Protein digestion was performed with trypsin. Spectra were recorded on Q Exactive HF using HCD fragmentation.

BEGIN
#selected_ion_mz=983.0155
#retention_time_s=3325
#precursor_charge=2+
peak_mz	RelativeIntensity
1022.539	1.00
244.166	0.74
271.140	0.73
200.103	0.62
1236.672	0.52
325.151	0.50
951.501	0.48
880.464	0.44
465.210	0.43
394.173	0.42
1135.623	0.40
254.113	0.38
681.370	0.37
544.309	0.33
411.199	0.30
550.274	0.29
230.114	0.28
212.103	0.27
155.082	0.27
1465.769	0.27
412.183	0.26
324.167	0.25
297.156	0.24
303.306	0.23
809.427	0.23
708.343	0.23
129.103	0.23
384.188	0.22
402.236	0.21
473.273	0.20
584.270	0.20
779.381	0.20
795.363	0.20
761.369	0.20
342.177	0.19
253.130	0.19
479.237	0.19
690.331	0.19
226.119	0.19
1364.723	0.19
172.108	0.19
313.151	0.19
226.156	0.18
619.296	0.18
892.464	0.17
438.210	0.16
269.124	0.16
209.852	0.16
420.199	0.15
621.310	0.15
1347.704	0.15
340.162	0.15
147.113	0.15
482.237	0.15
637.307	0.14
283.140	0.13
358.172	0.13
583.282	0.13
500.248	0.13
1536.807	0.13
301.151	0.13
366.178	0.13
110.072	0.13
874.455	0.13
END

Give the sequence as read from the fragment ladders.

Precursor record: m/z 983.0155 | charge 2+ | neutral mass 1964.016 Da.

Stepping through the y ions from the C-terminus, beginning from water plus a proton (19.018):
y1 147.113: +128.095 = K
y2 244.166: +97.053 = P
y4 402.236: +158.070 = a gap that may be A + S, or G + T (this step gives no order)
y5 473.273: +71.037 = A
y6 544.309: +71.036 = A
y7 681.370: +137.061 = H
y8 809.427: +128.057 = Q
y9 880.464: +71.037 = A
y10 951.501: +71.037 = A
y11 1022.539: +71.038 = A
y12 1135.623: +113.084 = L/I
y13 1236.672: +101.049 = T
y14 1364.723: +128.051 = Q
y15 1465.769: +101.046 = T
y16 1536.807: +71.038 = A
Taking the last y ion from MH+ leaves 428.22 = a gap (residues unknown)

b ions read from the N-terminal end; the starting point is a proton (1.007):
b2 200.103: +199.096 = a gap that may be A + Q (this step gives no order)
b3 271.140: +71.037 = A
b4 342.177: +71.037 = A
b6 500.248: +158.071 = a gap that may be A + S, or G + T (this step gives no order)

Across the two ladders, b 342.177 to the complement of y 1536.807: 87.05 = S

Sequence with mass gaps: [199.096]AASATQTLAAAQHAA[158.070]PK. Leu and Ile weigh the same, so both are written L.

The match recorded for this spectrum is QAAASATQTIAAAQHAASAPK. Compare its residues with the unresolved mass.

199.096: QA, 199.096 by calculation
158.070: SA, 158.069 by calculation
Total: 1964.008 Da calculated, 1964.016 Da from the precursor.

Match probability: 0.99
Interpreted peaks:
ion	m/z
y11+	1022.539
y2+	244.166
b3+	271.140
b2+	200.103
y13+	1236.672
b4-NH3+	325.151
y10+	951.501
y9+	880.464
y12+	1135.623
b3-NH3+	254.113
y7+	681.370
y6+	544.309
b5-H2O+	411.199
int TQ	230.114
int TQ-H2O	212.103
y15+	1465.769
b5-NH3+	412.183
b4-H2O+	324.167
y8+	809.427
y1-H2O+	129.103
y4+	402.236
y5+	473.273
b7-NH3+	584.270
b4+	342.177
b3-H2O+	253.130
y14+	1364.723
a2+	172.108
y2-H2O+	226.156
y14-NH3+	1347.704
y1+	147.113
b6-H2O+	482.237
int ATQ-H2O	283.140
b7-H2O+	583.282
b6+	500.248
y16+	1536.807
int ATQ	301.151
imm H	110.072
y19-H2O++	874.455